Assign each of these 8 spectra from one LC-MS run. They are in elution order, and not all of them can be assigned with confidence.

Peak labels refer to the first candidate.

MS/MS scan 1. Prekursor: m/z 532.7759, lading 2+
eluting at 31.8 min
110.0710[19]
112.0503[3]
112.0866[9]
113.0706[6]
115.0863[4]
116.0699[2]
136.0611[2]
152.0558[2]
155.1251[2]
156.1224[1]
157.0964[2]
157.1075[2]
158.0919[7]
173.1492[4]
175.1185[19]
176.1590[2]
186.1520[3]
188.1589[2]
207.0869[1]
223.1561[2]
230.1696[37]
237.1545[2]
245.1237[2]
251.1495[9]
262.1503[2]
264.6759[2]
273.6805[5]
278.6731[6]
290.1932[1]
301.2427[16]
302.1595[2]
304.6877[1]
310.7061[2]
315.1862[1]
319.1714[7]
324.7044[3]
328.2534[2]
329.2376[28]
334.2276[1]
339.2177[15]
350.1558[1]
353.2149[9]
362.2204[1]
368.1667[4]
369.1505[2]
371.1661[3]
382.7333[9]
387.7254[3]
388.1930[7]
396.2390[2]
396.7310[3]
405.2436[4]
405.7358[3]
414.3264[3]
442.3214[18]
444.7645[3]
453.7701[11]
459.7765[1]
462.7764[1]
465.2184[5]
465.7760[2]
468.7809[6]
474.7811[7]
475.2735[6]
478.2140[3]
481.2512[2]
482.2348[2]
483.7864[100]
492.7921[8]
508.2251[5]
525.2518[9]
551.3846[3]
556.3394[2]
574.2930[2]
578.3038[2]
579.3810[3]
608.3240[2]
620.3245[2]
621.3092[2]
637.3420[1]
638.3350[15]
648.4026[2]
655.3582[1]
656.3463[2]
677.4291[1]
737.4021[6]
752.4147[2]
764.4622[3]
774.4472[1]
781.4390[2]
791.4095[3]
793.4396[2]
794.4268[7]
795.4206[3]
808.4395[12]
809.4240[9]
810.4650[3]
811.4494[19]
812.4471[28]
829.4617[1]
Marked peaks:
y1 175.12
y2 262.15
y3 319.17
b1 329.24
b2 442.32
b3 579.38
y1-H2O 157.11
y1-NH3 158.09
y2-NH3 245.12
y4-H3PO4 388.19
y5-H3PO4 525.25
y6-H3PO4 638.34
b4-H3PO4 648.40
b4-H3PO4 2+ 324.70
b5-H3PO4 2+ 353.21
b6-H3PO4 2+ 396.73
a1 301.24
a2 414.33
a3 551.38
prec-H3PO4 2+ 483.79
int. LH-CO 223.16
int. LH 251.15
H immonium 110.07
R-NH3 immonium 112.09
whole tag 230.17
Sequence: (+229.16)-VLHS(+79.97)GSR - 99%
Mods: a TMT 6/10/11-plex tag on the N-terminus and phosphorylation on S4
Precursor mass error: -0.6 ppm
Source protein: Zinc finger CCCH domain-containing protein 13 (ZC3H13, Q5T200)
Stretches of unproven order: none

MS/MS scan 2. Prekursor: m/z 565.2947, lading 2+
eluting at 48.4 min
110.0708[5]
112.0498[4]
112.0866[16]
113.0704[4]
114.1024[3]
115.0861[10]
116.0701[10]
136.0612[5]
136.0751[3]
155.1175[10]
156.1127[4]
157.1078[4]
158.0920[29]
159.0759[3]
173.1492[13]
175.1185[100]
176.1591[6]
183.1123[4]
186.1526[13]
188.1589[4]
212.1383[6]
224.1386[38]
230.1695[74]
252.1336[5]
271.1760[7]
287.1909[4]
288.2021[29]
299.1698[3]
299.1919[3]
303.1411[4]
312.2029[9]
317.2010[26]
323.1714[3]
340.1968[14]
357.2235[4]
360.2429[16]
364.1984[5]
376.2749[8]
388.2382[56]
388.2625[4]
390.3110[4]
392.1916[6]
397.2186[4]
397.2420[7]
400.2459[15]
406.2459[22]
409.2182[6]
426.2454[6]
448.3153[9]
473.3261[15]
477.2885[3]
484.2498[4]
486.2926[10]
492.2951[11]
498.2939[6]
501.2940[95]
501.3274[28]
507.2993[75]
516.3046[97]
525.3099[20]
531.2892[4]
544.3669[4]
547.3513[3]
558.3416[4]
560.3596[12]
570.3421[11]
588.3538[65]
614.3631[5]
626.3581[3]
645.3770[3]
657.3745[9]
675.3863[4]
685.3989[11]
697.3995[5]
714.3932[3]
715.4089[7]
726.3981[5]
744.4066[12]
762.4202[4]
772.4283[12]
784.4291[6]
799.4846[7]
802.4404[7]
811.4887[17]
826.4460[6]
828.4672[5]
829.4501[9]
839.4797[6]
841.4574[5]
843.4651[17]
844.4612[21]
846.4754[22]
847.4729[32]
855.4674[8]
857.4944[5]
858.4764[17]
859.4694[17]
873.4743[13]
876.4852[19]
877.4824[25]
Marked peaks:
y1 175.12
y2 288.20
b1 317.20
b2 388.24
b3 501.33
b4 588.35
b5 675.39
y1-H2O 157.11
y1-NH3 158.09
y2-NH3 271.18
y3-H3PO4 357.22
y5-H3PO4 531.29
y7-H3PO4 715.41
b4-H2O 570.34
b5-H2O 657.37
b6-H3PO4 744.41
b7-H3PO4 857.49
a2 360.24
a3 473.33
a4 560.36
prec-H3PO4 2+ 516.30
R-NH3 immonium 112.09
whole tag 230.17
Sequence: (+229.16)-SALSSS(+79.97)LR - 98%
Mods: a TMT 6/10/11-plex tag on the N-terminus and phosphorylation on S6
Precursor mass error: +0.5 ppm
Source protein: IQ motif and SEC7 domain-containing protein 1 (IQSEC1, Q6DN90)
Stretches of unproven order: none

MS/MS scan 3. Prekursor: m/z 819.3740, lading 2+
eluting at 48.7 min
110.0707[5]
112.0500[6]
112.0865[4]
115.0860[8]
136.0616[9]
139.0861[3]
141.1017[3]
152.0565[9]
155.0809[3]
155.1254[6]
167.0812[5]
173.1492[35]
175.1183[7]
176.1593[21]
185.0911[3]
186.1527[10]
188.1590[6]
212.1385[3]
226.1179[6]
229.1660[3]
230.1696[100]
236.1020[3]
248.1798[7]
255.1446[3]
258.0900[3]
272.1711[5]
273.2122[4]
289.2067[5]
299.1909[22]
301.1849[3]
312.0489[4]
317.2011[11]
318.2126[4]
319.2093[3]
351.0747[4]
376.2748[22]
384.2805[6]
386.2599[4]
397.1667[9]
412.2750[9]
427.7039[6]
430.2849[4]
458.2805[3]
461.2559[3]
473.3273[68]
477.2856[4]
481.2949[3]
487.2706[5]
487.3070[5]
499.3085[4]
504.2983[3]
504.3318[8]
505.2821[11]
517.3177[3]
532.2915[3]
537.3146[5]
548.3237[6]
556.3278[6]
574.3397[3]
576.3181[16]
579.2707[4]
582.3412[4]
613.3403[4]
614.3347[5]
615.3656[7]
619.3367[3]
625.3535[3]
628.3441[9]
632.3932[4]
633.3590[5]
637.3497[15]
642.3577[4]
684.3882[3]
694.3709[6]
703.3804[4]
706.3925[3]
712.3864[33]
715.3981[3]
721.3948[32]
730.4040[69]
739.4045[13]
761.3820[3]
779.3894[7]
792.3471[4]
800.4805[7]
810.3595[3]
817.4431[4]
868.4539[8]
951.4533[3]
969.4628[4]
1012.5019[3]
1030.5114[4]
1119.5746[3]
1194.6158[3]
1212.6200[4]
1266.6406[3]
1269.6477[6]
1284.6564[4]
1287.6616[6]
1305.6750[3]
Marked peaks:
y1 376.27
y2 473.33
y3 633.36
y4 730.40
y5 817.44
b1 397.17
y8-H3PO4 1030.51
b2-H3PO4 412.28
b3-H3PO4 499.31
b3-H2O 579.27
b4-H3PO4 556.33
prec-H2O 2+ 810.36
whole tag 230.17
Sequence: (+229.16)-S(+79.97)LSGS(+79.97)SPC(+57.02)PK(+229.16) - 50% / (+229.16)-SLSGS(+79.97)S(+79.97)PC(+57.02)PK(+229.16) - 30% / (+229.16)-S(+79.97)LSGSS(+79.97)PC(+57.02)PK(+229.16) - 15%
These differ only in where the modification sits.
Source protein: Serine/arginine repetitive matrix protein 2 (SRRM2, Q9UQ35)

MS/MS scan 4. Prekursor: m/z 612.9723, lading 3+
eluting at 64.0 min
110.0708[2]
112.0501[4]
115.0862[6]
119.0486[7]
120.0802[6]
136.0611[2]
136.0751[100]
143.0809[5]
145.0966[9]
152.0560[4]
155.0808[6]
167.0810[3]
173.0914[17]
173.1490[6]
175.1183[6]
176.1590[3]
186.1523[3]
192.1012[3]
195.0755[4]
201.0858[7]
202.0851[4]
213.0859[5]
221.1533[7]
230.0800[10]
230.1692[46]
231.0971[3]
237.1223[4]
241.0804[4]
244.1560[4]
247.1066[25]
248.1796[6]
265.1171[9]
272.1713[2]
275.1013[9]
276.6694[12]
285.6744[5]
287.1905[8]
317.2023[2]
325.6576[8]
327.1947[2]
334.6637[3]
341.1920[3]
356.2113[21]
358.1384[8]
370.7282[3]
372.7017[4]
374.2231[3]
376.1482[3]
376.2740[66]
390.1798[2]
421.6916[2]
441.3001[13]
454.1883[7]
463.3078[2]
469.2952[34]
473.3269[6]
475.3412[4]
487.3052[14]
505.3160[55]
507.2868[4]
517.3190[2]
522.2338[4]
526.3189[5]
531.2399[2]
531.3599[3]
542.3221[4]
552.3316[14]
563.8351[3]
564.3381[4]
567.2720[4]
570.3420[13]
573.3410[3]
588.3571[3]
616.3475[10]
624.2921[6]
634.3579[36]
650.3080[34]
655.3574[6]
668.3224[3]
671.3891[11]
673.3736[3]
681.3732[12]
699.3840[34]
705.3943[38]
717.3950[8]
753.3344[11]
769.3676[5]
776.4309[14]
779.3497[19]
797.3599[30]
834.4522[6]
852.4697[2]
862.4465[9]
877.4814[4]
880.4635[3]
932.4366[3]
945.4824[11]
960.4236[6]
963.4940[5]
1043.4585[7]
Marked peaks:
y1 376.27
y2 505.32
y3 634.36
y4 705.39
y5 776.43
y6 877.48
b1 287.19
b2 454.19
b3 567.27
b4 668.32
b5 797.36
b6 960.42
y2-H2O 487.31
y2-H2O 2+ 244.16
y3-H2O 616.35
b2-H3PO4 356.21
b3-H3PO4 469.30
b4-H3PO4 570.34
b4-H2O 650.31
b5-H3PO4 699.38
b5-H2O 779.35
b6-H3PO4 862.45
b7-H3PO4 963.49
b7-H2O 1043.46
a5 769.37
int. AA-CO 115.09
int. AA 143.08
int. TA-CO 145.10
int. TA-H2O 155.08
int. TA 173.09
int. AE 201.09
int. TE-H2O 213.09
int. TE 231.10
int. YT-CO 237.12
int. YT-H2O 247.11
int. YT 265.12
Y immonium 136.08
whole tag 230.17
Sequence: (+229.16)-GS(+79.97)ITEYTAAEEK(+229.16) - 99%
Mods: a TMT 6/10/11-plex tag on the N-terminus, phosphorylation on S2 and a TMT 6/10/11-plex tag on K12
Precursor mass error: -0.5 ppm
Source protein: BCL2/adenovirus E1B 19 kDa protein-interacting protein 2 (BNIP2, Q12982)
Stretches of unproven order: none

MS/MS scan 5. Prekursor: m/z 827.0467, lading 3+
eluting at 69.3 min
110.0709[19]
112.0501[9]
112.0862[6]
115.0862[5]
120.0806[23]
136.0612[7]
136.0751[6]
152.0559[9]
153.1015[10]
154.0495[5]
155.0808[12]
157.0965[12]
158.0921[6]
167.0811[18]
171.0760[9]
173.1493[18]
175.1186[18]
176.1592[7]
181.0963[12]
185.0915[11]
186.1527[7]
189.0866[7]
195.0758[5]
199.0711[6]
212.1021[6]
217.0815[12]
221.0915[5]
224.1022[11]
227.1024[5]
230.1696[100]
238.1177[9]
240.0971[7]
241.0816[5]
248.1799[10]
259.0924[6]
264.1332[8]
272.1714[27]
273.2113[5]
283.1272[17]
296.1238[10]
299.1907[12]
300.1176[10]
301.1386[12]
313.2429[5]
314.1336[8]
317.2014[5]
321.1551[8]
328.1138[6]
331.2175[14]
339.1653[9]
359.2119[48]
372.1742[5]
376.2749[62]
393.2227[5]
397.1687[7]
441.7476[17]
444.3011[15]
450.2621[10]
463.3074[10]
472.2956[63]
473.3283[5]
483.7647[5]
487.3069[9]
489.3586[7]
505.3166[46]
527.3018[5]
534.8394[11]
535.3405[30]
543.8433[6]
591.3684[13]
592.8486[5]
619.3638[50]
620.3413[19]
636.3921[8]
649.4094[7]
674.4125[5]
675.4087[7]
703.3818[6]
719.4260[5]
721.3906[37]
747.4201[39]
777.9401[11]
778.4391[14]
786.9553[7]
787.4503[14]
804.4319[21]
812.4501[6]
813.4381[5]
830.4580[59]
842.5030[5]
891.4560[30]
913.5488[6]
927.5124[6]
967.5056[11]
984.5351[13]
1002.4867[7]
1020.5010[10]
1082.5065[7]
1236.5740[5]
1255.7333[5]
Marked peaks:
y1 376.27
y2 505.32
y3 620.34
y4 721.39
b1 359.21
b2 472.30
b3 619.36
b4 747.42
b7 1082.51
y2-H2O 487.31
y4-H2O 703.38
y5-CH4SO 804.43
y6-CH4SO 891.46
y7-CH4SO 1020.50
y9-CH4SO 1236.57
b5-H3PO4 830.46
b6-H3PO4 927.51
b7-H3PO4 984.54
a1 331.22
a2 444.30
a3 591.37
a4 719.43
int. PSE-H2O 296.12
int. PSE 314.13
int. PGPS 339.17
F immonium 120.08
whole tag 230.17
Sequence: (+229.16)-ELFQT(+79.97)PGPSEESM(+15.99)TDEK(+229.16) - 98%
Mods: a TMT 6/10/11-plex tag on the N-terminus, phosphorylation on T5, oxidation on M13 and a TMT 6/10/11-plex tag on K17
Precursor mass error: -3.9 ppm
Source protein: Proliferation marker protein Ki-67 (MKI67, P46013)
Stretches of unproven order: T5-G7, P8-M13

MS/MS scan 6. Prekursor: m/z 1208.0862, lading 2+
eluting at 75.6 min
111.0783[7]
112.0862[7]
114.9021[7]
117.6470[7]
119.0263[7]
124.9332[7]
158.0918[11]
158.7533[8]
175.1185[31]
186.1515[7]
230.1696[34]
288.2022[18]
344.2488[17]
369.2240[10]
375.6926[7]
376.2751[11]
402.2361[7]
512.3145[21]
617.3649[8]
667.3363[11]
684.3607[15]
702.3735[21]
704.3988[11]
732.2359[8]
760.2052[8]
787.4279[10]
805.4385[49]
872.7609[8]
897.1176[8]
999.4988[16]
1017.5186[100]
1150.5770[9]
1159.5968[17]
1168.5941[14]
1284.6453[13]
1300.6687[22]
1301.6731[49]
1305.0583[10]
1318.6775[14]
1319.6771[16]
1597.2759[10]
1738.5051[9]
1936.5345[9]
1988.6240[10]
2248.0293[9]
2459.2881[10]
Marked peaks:
y1 175.12
y2 288.20
y5 617.36
y6 704.40
y7 805.44
y9 1017.52
b5 702.37
y1-NH3 158.09
y7-H2O 787.43
y9-H2O 999.50
b3-H2O 512.31
b5-H2O 684.36
b11-H3PO4 1300.67
R-NH3 immonium 112.09
whole tag 230.17
Sequence: (+229.16)-RGSGDTS(+79.97)SLIDPDTSLSELR - 35% / (+229.16)-RGSGDT(+79.97)SSLIDPDTSLSELR - 25% / (+229.16)-RGSGDTSS(+79.97)LIDPDTSLSELR - 20% / (+229.16)-RGS(+79.97)GDTSSLIDPDTSLSELR - 10%
These differ only in where the modification sits.
Source protein: Leucine-rich repeat flightless-interacting protein 2 (LRRFIP2, Q9Y608)

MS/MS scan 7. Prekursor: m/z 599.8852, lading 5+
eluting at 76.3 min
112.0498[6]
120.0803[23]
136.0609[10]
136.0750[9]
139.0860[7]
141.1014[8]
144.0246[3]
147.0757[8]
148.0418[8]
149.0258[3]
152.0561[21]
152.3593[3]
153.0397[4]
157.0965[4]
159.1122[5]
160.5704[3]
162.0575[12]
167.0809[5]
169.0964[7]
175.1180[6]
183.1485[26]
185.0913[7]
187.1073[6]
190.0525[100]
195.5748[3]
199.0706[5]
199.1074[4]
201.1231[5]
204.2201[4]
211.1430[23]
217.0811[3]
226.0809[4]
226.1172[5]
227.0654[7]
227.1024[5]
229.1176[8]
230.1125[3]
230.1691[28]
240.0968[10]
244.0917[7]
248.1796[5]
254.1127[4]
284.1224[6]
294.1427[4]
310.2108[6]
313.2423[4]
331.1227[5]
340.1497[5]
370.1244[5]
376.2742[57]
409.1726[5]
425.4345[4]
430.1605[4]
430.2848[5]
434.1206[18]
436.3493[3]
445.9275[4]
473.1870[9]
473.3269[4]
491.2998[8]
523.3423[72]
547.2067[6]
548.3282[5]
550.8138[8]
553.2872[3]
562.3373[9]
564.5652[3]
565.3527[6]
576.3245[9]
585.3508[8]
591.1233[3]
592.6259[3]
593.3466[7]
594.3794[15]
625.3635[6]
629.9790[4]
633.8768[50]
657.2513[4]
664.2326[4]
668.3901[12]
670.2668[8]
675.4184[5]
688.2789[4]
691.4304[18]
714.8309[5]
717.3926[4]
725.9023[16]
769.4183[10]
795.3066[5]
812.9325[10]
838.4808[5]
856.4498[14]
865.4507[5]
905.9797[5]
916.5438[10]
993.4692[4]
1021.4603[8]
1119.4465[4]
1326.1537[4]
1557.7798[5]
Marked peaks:
y1 376.27
y2 523.34
y3 594.38
y4 691.43
y6 916.54
y8 2+ 585.35
y9 2+ 633.88
b1 190.05
b3 434.12
b4 547.21
y9-NH3 2+ 625.36
y10-H3PO4 2+ 668.39
y11-H3PO4 2+ 725.90
y12-H3PO4 2+ 769.42
y13-H3PO4 2+ 812.93
y14-H3PO4 2+ 856.45
y15-H3PO4 2+ 905.98
b3-CH4SO 370.12
a1 162.06
int. PA-CO 141.10
int. SP-CO 157.10
int. VS-CO 159.11
int. SP-H2O 167.08
int. PA 169.10
int. PL-CO 183.15
int. SP 185.09
int. VS 187.11
int. DL-CO 201.12
int. PL 211.14
int. PQ 226.12
int. DL 229.12
int. DQ 244.09
int. PLV 310.21
int. DQS 331.12
int. EDLD 473.19
int. PPRPQ 576.32
F immonium 120.08
whole tag 230.17
Sequence: (+42.01)-M(+15.99)EDLDQSPLVSSSDS(+79.97)PPRPQPAFK(+229.16) - 99%
Mods: acetylation on the N-terminus, oxidation on M1, phosphorylation on S15 and a TMT 6/10/11-plex tag on K24
Precursor mass error: +0.4 ppm
Source protein: Reticulon-4 (RTN4, Q9NQC3)
Stretches of unproven order: E2-D3, D5-S15, P17-R18, P19-Q20

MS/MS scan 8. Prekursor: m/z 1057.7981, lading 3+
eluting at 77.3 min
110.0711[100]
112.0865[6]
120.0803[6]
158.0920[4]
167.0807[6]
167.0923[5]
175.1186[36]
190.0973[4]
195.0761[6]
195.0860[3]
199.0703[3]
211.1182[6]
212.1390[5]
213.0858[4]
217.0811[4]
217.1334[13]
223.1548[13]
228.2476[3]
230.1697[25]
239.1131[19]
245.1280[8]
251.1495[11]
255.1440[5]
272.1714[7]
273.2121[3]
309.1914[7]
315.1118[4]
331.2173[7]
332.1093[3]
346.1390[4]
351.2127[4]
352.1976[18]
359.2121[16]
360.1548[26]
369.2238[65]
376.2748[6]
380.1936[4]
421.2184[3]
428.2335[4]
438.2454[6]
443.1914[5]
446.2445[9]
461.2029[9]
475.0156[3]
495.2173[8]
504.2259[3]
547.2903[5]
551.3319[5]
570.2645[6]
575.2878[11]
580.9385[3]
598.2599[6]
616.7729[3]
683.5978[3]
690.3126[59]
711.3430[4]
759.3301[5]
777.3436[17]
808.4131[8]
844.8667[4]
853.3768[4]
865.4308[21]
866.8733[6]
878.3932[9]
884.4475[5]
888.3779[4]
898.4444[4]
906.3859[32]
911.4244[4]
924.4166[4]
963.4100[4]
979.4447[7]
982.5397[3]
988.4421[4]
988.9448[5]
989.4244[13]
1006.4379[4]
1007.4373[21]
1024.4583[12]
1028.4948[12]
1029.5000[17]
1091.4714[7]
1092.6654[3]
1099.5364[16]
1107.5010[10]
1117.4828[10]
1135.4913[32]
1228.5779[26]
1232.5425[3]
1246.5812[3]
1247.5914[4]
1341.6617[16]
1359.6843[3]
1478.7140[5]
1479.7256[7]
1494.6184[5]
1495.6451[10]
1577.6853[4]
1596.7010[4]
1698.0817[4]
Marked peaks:
y1 175.12
y2 272.17
y3 369.22
y8 963.41
b1 359.21
b2 446.24
b3 575.29
b4 690.31
b5 777.34
b6 906.39
b7 1007.44
b8 1135.49
b9 1232.54
b13 2+ 866.87
y1-NH3 158.09
y2-NH3 255.14
y3-H2O 351.21
y3-NH3 352.20
y4-H3PO4 438.25
y5-H3PO4 551.33
y7-H3PO4 808.41
y8-H3PO4 865.43
y9-H3PO4 1028.49
y10-H3PO4 1099.54
y11-H3PO4 1228.58
y12-H3PO4 1341.66
y13-H3PO4 1478.71
b2-H2O 428.23
b5-H2O 759.33
b6-H2O 888.38
b7-H2O 989.42
b8-H2O 1117.48
b12-H2O 1577.69
a1 331.22
a3 547.29
a6 878.39
a7 979.44
a8 1107.50
int. SE-H2O 199.07
int. TH-CO 211.12
int. SE 217.08
int. PF-CO 217.13
int. HL-CO 223.15
int. TH 239.11
int. PF 245.13
int. HL 251.15
int. GPC(+57.02) 315.11
int. SED 332.11
int. PFD 360.15
int. HLE 380.19
int. PFDT 461.20
int. PFDTH 598.26
int. PFDTHL 711.34
H immonium 110.07
R-NH3 immonium 112.09
F immonium 120.08
whole tag 230.17
y13-H3PO4 iso1 1479.73
Sequence: (+229.16)-ESEDSETQPFDTHLEAYGPC(+57.02)LS(+79.97)PPR - 99%
Mods: a TMT 6/10/11-plex tag on the N-terminus, carbamidomethylation on C20 and phosphorylation on S22
Precursor mass error: -0.6 ppm
Source protein: Mediator of DNA damage checkpoint protein 1 (MDC1, Q14676)
Stretches of unproven order: F10-H13, L14-Y17, G18-S22

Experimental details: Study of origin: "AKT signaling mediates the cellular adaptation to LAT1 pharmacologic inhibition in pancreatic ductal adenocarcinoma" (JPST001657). Sample organism: Homo sapiens. The study asks how pancreatic cancer cells adapt to pharmacologic inhibition of the amino acid transporter LAT1. MIA PaCa-2 cells were treated with the LAT1 inhibitor JPH203, and a second experiment combined it with the AKT inhibitor MK-2206. Each experiment is one TMT-multiplexed set: the phosphoproteomics set was enriched by IMAC and run as several fractions, and the combination set was run as two runs. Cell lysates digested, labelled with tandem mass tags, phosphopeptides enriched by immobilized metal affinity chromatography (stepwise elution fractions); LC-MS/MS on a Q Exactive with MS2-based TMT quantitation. Digestion protease: trypsin. Note that the instrument was Q Exactive.